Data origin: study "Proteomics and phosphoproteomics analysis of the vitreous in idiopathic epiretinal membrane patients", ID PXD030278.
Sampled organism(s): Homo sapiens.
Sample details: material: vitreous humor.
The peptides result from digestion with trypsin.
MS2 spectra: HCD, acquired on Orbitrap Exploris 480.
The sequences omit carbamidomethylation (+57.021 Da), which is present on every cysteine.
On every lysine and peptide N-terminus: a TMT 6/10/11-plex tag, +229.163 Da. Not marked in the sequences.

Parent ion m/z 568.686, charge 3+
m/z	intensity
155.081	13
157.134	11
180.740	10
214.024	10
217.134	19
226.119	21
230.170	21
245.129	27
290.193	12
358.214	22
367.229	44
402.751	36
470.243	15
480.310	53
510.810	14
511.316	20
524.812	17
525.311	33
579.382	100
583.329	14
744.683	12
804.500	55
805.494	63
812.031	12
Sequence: HLVPGAPFLLQALV
Confidence: moderate, 70%
Observed mass: 1703.036 Da
Peak identities: 155.081 [int(PG)]; 217.134 [int(PF-CO)]; 226.119 [int(PGA)]; 230.170 [intact tag]; 245.129 [int(PF)]; 290.193 [b3^2]; 358.214 [int(PFL)]; 367.229 [b1]; 402.751 [b6^2]; 470.243 [int(PGAPF)]; 480.310 [b2]; 524.812 [b8^2]; 579.382 [b3]; 583.329 [int(PGAPFL)]; 804.500 [b6]